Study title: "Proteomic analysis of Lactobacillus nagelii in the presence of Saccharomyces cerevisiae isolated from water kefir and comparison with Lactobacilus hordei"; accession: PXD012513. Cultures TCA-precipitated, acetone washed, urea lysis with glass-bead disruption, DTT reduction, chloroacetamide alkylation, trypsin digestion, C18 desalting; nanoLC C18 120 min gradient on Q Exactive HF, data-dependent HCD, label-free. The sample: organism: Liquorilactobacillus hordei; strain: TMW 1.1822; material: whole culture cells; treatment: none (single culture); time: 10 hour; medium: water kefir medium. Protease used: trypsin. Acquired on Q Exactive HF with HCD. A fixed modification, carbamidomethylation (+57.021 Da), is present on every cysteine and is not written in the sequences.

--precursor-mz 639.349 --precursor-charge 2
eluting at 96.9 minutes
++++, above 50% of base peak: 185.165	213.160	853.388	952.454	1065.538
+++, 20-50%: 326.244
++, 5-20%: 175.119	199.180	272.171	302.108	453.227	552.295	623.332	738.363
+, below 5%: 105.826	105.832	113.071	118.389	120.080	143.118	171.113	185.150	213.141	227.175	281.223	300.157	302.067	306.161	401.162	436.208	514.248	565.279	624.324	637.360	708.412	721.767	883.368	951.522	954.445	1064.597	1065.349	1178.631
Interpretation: VLIVDDAVFMR
Conf.: high
Close rivals: none found
Formula: C58H96N14O16S
Protein: Two-component system chemotaxis family response regulator CheY (cheY, A0A0A7RHJ6)
Position in protein: 5-15
Neutral mass: 1276.683 Da
Order not shown by the fragments: none
Fragment annotation:
- 213.160: b_2+
- 185.165: a_2+
- 952.454: y_8+
- 1065.538: y_9+
- 853.388: y_7+
- 326.244: b_3+
- 738.363: y_6+
- 623.332: y_5+
- 453.227: y_3+
- 552.295: y_4+
- 175.119: y_1+
- 199.180: internal LI-CO
- 227.175: internal LI
- 171.113: internal AV
- 1178.631: y_10+
- 306.161: y_2+
- 120.080: imm F
- 637.360: b_6-H2O+
- 143.118: internal AV-CO